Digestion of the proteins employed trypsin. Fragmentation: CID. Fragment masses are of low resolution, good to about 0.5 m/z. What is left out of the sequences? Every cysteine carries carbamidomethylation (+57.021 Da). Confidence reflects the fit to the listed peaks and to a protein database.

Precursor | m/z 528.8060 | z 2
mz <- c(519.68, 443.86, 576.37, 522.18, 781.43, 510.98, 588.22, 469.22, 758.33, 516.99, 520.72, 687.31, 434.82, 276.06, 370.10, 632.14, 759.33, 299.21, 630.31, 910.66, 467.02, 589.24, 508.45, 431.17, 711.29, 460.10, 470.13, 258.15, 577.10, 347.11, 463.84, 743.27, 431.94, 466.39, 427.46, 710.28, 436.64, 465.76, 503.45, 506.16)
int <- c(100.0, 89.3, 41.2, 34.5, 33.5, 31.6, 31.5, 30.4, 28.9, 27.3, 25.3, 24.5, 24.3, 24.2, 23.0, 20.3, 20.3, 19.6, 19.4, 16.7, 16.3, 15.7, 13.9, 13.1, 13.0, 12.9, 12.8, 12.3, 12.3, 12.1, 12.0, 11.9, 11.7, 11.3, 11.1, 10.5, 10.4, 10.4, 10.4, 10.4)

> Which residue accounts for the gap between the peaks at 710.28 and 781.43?
Between the peaks lies a gap of 71.15, matching alanine (A), for which the residue mass is 71.04.

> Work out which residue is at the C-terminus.
Lysine (K).

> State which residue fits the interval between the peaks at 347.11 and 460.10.
A gap of 112.99 fits leucine or isoleucine (L/I), residue mass 113.08.

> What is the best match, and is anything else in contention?
* GLQAVQIAEK | 0.99

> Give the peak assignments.
ion	m/z
y2	276.06
y3	347.11
y4	460.10
y5	588.22
y6	687.31
y7	758.33
y8^2	443.86
b3	299.21
b4	370.10
b5	469.22
b7	710.28
b8	781.43
precursor-H2O^2	519.68
b5+i	470.13
y5+i	589.24

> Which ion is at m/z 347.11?
m/z 347.11 is y3: the last 3 residues (AEK), charge 1+.

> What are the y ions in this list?
y2, y3, y4, y5, y6, y7 and y8.

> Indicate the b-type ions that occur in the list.
b3, b4, b5, b7 and b8.